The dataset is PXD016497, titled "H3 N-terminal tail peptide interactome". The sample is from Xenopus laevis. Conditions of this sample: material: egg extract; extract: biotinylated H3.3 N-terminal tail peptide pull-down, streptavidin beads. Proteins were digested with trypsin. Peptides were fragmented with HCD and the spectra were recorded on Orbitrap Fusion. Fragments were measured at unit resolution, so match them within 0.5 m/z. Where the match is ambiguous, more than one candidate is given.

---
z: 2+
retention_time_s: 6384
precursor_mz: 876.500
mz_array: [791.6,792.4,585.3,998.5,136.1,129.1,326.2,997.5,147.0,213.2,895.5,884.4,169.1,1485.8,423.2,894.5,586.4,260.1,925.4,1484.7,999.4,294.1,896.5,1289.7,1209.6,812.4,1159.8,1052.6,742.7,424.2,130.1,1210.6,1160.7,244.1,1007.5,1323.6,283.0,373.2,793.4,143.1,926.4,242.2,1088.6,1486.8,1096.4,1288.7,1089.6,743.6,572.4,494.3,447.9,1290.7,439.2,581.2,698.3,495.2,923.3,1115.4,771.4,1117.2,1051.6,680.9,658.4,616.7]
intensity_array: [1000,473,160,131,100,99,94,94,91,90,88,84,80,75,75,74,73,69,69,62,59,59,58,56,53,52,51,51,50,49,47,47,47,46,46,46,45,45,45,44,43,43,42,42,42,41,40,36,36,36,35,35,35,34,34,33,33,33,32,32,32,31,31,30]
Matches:
* GLPPVQ(deam)AYLNIPDIIK [moderate, 80%]
* GLPPVQAYLN(deam)IPDIIK [very weak, 10%]
These differ only in where the modification sits.
Protein match: Pyruvate carboxylase (LOC108715122, A0A1L8GCZ4) | Neutral mass: 1750.985 Da
Fragment assignments, assuming the first: y14(2+) at 791.6; y5 at 585.3; imm. Y at 136.1; y1-H2O at 129.1; y1 at 147.0; y5+i at 586.4; y2 at 260.1; y8 at 925.4; y13 at 1484.7; y7 at 812.4; y3 at 373.2; a2 at 143.1; y8+i at 926.4; y9 at 1088.6; y11 at 1288.7; y6 at 698.3